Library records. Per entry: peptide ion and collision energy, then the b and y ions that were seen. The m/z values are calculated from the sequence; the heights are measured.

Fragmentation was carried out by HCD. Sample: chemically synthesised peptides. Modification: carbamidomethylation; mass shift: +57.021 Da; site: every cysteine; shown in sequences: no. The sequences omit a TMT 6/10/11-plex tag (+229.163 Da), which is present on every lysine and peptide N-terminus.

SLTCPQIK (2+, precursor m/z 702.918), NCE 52
317.202 / 100.0 b1
376.276 / 34.0 y1
430.286 / 44.0 b2
489.360 / 13.0 y2
531.334 / 22.0 b3
617.418 / 3.0 y3
691.365 / 7.0 b4
714.471 / 5.0 y4

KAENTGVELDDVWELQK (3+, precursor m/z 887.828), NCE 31
376.276 / 21.1 y1
504.334 / 26.3 y2
530.314 / 10.5 b6²⁺
579.848 / 21.1 b7²⁺
617.418 / 26.3 y3
644.369 / 42.1 b8²⁺
700.911 / 21.1 b9²⁺
746.461 / 26.3 y4
758.425 / 26.3 b10²⁺
815.938 / 100.0 b11²⁺
865.472 / 63.1 b12²⁺
932.540 / 47.4 y5
958.512 / 15.8 b13²⁺
1023.033 / 31.6 b14²⁺
1031.609 / 5.3 y6
1079.575 / 15.8 b15²⁺
1146.636 / 15.8 y7
1261.663 / 15.8 y8

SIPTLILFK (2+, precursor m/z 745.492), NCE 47
317.202 / 100.0 b1
376.276 / 25.0 y1
430.286 / 32.0 b2
523.344 / 20.0 y2
628.387 / 12.0 b4
636.428 / 13.0 y3
741.471 / 9.0 b5
749.512 / 6.0 y4
854.555 / 4.0 b6
862.596 / 2.0 y5
1060.697 / 3.0 y7

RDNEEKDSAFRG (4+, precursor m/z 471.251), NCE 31
251.153 / 28.3 b2²⁺
308.174 / 5.0 b3²⁺
372.696 / 16.7 b4²⁺
379.209 / 10.0 y3
410.900 / 5.0 b6³⁺
423.221 / 5.0 y9³⁺
437.217 / 11.7 b5²⁺
449.242 / 100.0 b7³⁺
450.246 / 20.0 y4
478.253 / 10.0 b8³⁺
501.932 / 35.0 b9³⁺
505.285 / 35.0 y7²⁺
537.278 / 60.0 y5
550.954 / 21.7 b10³⁺
569.806 / 35.0 y8²⁺
634.328 / 10.0 y9²⁺
652.305 / 16.7 y6
691.349 / 23.3 y10²⁺

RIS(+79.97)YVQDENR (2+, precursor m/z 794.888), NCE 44
175.119 / 100.0 y1
289.162 / 85.0 y2
386.271 / 65.0 b1
418.204 / 83.0 y3
499.355 / 11.0 b2
533.231 / 9.0 y4
661.290 / 5.0 y5
760.358 / 6.0 y6

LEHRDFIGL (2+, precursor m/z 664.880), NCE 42
132.102 / 7.3 y1
189.123 / 7.3 y2
343.254 / 39.0 b1
383.232 / 14.6 b4²⁺
440.746 / 100.0 b5²⁺
472.297 / 73.2 b2
514.280 / 21.9 b6²⁺
570.822 / 9.8 b7²⁺
599.333 / 4.9 b8²⁺
609.356 / 26.8 b3
720.404 / 9.8 y6
857.463 / 51.2 y7
986.505 / 14.6 y8

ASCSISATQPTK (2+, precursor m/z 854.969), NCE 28
301.207 / 21.0 b1
376.276 / 23.0 y1
388.239 / 10.0 b2
477.323 / 3.0 y2
548.270 / 10.0 b3
574.376 / 100.0 y3
635.302 / 15.0 b4
702.435 / 12.0 y4
748.386 / 27.0 b5
803.482 / 20.0 y5
835.418 / 18.0 b6
874.520 / 12.0 y6
906.455 / 16.0 b7
961.552 / 27.0 y7
1007.503 / 17.0 b8
1074.636 / 6.0 y8
1135.562 / 37.0 b9
1161.668 / 6.0 y9
1321.698 / 5.0 y10
1333.662 / 5.0 b11
1408.730 / 8.0 y11

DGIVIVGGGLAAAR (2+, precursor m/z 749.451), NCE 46
175.119 / 95.0 y1
246.156 / 10.0 y2
317.193 / 9.0 y3
345.197 / 58.0 b1
388.230 / 9.0 y4
402.219 / 90.0 b2
501.314 / 4.0 y5
515.303 / 100.0 b3
558.336 / 4.0 y6
614.371 / 97.0 b4
615.357 / 25.0 y7
672.379 / 17.0 y8
727.455 / 56.0 b5
771.447 / 18.0 y9
826.524 / 13.0 b6
883.545 / 4.0 b7
884.531 / 15.0 y10
940.567 / 6.0 b8
983.600 / 11.0 y11
997.588 / 15.0 b9
1153.705 / 18.0 y13

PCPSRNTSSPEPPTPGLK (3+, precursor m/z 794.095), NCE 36
322.221 / 24.0 y4²⁺
327.223 / 1.0 b1
372.744 / 3.0 y5²⁺
376.276 / 48.0 y1
414.223 / 4.0 b5²⁺
421.271 / 4.0 y6²⁺
469.797 / 88.0 y7²⁺
487.254 / 8.0 b2
546.381 / 15.0 y3
565.285 / 4.0 b8²⁺
608.801 / 15.0 b9²⁺
643.434 / 100.0 y4
657.327 / 3.0 b10²⁺
671.338 / 2.0 b4
721.848 / 78.0 b11²⁺
770.375 / 18.0 b12²⁺
818.901 / 4.0 b13²⁺
841.534 / 29.0 y6
869.425 / 13.0 b14²⁺
938.587 / 56.0 y7
946.462 / 4.0 b16²⁺
947.515 / 7.0 y16²⁺
1003.004 / 4.0 b17²⁺
1027.531 / 6.0 y17²⁺
1129.562 / 4.0 b8
1164.683 / 4.0 y9
1216.594 / 13.0 b9
1442.690 / 35.0 b11